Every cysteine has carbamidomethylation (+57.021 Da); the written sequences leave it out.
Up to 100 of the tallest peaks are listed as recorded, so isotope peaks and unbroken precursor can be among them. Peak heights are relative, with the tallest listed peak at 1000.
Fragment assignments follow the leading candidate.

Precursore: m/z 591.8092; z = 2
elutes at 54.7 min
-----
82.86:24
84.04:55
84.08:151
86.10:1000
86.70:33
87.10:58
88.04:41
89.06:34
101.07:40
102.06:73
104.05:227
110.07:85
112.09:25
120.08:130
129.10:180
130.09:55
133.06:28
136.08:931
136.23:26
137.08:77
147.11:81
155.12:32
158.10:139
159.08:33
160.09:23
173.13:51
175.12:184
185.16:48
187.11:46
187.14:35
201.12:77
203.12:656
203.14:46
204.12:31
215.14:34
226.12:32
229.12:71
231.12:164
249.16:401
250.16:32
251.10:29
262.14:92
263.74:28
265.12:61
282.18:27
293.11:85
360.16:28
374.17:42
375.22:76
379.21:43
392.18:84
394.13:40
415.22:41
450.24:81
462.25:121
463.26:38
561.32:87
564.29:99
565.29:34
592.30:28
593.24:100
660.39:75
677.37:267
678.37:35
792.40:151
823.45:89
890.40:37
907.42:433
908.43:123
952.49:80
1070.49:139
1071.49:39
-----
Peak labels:
147.11: y1
262.14: y2
375.22: y3
462.25: y4
561.32: y5
660.39: y6
823.45: y7
952.49: y8
231.12: b2
360.16: b3
129.10: y1-H2O
130.09: y1-NH3
203.12: a2
173.13: SL-CO internal
187.11: VS internal
201.12: SL internal
229.12: VE internal
265.12: EY-CO internal
293.11: EY internal
374.17: VEY-H2O internal
392.18: VEY internal
415.22: VSLD internal
84.04: imm. E-H2O
84.08: imm. K-NH3
86.10: imm. L/I
88.04: imm. D
102.06: imm. E
104.05: imm. M
136.08: imm. Y
87.10: imm. L/I M+1
137.08: imm. Y M+1
204.12: a2 M+1
463.26: y4 M+1
Best candidate: MVEYVVSLDK
Probability: 99%
Runners-up: nothing close
PTMs: none
Calculated monoisotopic mass: 1181.6002 Da
Precursor error: +3.1 ppm
Bonds covered: 8 of 9
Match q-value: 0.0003
Precursor neutral mass: 1181.604 Da
Order not fixed by the main ion series: M1-V2

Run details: The protease here was trypsin. The mass spectrometer used was Q Exactive, with HCD as the fragmentation method.